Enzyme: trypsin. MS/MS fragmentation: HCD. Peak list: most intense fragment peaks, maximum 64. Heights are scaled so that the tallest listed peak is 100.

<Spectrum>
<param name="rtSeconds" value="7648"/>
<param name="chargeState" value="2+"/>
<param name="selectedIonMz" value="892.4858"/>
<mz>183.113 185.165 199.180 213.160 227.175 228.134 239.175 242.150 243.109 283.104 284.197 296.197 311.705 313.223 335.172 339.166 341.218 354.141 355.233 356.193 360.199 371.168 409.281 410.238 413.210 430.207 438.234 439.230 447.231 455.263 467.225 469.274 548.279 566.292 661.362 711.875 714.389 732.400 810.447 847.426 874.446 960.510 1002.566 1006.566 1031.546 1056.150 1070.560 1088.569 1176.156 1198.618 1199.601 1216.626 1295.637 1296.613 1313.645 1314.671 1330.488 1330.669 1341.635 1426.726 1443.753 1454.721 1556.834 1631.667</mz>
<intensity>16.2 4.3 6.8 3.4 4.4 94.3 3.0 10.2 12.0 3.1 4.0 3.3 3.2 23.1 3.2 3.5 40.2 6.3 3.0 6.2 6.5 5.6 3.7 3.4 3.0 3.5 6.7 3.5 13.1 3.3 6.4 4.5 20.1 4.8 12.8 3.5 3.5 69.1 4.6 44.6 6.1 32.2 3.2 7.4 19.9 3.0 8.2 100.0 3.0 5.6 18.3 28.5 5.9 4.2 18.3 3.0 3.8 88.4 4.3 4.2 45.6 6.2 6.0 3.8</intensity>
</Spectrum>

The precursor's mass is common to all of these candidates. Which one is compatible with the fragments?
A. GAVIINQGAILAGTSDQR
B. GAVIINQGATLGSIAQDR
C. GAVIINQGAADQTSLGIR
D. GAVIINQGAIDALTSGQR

D; GAVIINQGAIDALTSGQR.

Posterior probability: 0.99
Ion assignments: 185.165 int. VI-CO; 199.180 int. II-CO; 213.160 int. VI; 227.175 int. II; 228.134 b3; 242.150 int. GAI; 243.109 int. NQ; 284.197 int. AVI; 313.223 a4; 341.218 b4; 356.193 int. INQ; 360.199 y3; 371.168 int. NQGA; 430.207 y4-NH3; 447.231 y4; 469.274 int. IINQ; 548.279 y5; 661.362 y6; 714.389 y7-H2O; 732.400 y7; 847.426 y8; 960.510 y9; 1031.546 y10; 1070.560 y11-H2O; 1088.569 y11; 1198.618 y12-H2O; 1199.601 y12-NH3; 1216.626 y12; 1313.645 y13-NH3; 1330.669 y13; 1426.726 y14-NH3; 1443.753 y14; 1556.834 y15